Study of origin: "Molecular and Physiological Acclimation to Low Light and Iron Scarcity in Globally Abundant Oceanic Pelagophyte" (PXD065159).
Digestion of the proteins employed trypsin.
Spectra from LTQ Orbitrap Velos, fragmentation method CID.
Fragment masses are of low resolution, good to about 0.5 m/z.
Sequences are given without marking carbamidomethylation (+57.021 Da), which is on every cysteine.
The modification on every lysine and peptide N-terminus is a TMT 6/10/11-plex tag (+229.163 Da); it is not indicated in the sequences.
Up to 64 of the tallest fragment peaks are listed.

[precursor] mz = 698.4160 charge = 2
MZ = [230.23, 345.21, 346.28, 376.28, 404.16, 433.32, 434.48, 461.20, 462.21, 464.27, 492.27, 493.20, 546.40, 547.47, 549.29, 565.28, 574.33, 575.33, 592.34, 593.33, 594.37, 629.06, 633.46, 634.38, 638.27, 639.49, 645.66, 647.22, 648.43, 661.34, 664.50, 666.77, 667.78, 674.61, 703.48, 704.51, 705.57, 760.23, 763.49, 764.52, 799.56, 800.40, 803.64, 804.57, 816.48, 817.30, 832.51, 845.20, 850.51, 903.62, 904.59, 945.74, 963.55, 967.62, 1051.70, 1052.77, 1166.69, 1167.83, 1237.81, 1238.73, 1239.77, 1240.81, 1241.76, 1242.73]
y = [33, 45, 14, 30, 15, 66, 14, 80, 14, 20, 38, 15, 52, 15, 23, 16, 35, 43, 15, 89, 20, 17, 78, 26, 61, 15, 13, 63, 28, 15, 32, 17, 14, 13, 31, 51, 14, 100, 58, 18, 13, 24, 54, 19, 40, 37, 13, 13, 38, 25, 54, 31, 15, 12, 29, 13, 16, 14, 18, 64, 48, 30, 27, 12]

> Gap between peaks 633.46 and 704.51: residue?
They sit 71.05 apart, and that matches alanine (A) (residue mass 71.04).

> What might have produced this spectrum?
#1 DFTVASLGK [99%]

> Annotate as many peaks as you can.
* 345.21 = b(1)
* 376.28 = y(1)
* 433.32 = y(2)
* 434.48 = y(2) isotope
* 464.27 = a(2)
* 492.27 = b(2)
* 493.20 = b(2) isotope
* 546.40 = y(3)
* 547.47 = y(3) isotope
* 565.28 = a(3)
* 575.33 = b(3)-H2O
* 593.33 = b(3)
* 594.37 = b(3) isotope
* 633.46 = y(4)
* 634.38 = y(4) isotope
* 704.51 = y(5)
* 705.57 = y(5) isotope
* 763.49 = b(5)
* 764.52 = b(5) isotope
* 803.64 = y(6)
* 804.57 = y(6) isotope
* 832.51 = b(6)-H2O
* 850.51 = b(6)
* 904.59 = y(7)
* 963.55 = b(7)
* 1051.70 = y(8)
* 1052.77 = y(8) isotope

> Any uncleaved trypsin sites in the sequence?
The peptide contains none.

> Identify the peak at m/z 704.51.
Ion y(5) is the peak at m/z 704.51: the last 5 residues (ASLGK), charge 1+.